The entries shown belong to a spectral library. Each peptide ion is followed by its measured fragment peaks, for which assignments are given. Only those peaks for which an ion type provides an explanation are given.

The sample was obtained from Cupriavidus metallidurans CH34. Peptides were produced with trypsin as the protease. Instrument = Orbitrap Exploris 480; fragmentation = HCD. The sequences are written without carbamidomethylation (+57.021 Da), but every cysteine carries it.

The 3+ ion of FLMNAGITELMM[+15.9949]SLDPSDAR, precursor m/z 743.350
MZ=175.119|INT=10 (y1)
MZ=231.097|INT=7 (int. TE)
MZ=233.165|INT=26 (a2)
MZ=245.130|INT=5 (int. LM)
MZ=246.090|INT=4 (int. MN)
MZ=246.156|INT=41 (y2)
MZ=261.158|INT=15 (b2)
MZ=273.138|INT=4 (y5(2+))
MZ=279.083|INT=4 (int. MM[+15.9949])
MZ=344.180|INT=5 (int. ITE)
MZ=528.241|INT=6 (y5-NH3)
MZ=545.267|INT=100 (y5)
MZ=577.291|INT=4 (b5)
MZ=617.275|INT=4 (b6-NH3)
MZ=660.296|INT=20 (y6)
MZ=730.358|INT=5 (b7-NH3)
MZ=773.377|INT=9 (y7)
MZ=830.409|INT=5 (b8-H2O)
MZ=860.413|INT=23 (y8)
MZ=943.449|INT=10 (y9-CH4SO)
MZ=960.446|INT=4 (b9-NH3)
MZ=977.471|INT=5 (b9)
MZ=1007.438|INT=8 (y9)
MZ=1074.491|INT=9 (y10-CH4SO)
MZ=1138.492|INT=5 (y10)
Posterior probability: 95%
Close rivals: FLMNAGITELM[+15.9949]MSLDPSDAR (confidence 5%)

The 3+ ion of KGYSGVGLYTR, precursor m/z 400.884
MZ=136.076|INT=60 (Imm-Y)
MZ=158.092|INT=21 (y1-NH3)
MZ=175.119|INT=83 (y1)
MZ=276.166|INT=25 (y2)
MZ=383.213|INT=25 (y7(2+))
MZ=439.229|INT=100 (y3)
MZ=493.240|INT=58 (b5)
MZ=592.314|INT=17 (b6)
MZ=609.334|INT=69 (y5)
MZ=649.331|INT=15 (b7)
Posterior probability: 99%